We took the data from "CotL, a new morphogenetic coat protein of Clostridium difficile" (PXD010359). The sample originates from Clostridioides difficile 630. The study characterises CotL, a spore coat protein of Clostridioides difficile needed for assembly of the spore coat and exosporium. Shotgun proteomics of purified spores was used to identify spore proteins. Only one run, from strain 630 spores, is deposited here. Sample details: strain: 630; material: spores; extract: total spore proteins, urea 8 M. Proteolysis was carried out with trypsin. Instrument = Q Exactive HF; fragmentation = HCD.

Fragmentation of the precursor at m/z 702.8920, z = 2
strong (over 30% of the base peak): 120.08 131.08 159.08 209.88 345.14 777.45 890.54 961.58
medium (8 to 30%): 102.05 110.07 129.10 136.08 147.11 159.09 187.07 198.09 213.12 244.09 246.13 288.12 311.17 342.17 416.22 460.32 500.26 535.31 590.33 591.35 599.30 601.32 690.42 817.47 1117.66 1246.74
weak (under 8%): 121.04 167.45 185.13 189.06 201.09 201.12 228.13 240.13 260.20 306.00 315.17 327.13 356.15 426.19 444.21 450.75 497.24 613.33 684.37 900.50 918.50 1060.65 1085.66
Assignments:
102.05  E immonium
129.10  y1-H2O
131.08  a2
147.11  y1
159.08  b2
185.13  internal AL
187.07  internal EG
201.09  internal AE
201.12  internal LS
228.13  internal GVA
260.20  y2
288.12  b3
327.13  b4-H2O
345.14  b4
416.22  a5
426.19  b5-H2O
444.21  b5
460.32  y4
497.24  b6-H2O
591.35  y5
690.42  y6
777.45  y7
890.54  y8
961.58  y9
1060.65  y10
1117.66  y11
Best candidate: SAEGVALSVMSLIK - confident, 99%
PTMs: none | Formula: C61H109N15O20S | Monoisotopic mass: 1403.7694 Da | Precursor mass error: +0.0 ppm | Explained intensity: 60% | Protein: Phosphate acyltransferase (plsX, Q18B41) | Species: Clostridioides difficile | Residues whose order the peaks leave open: S1-A2, S11-L12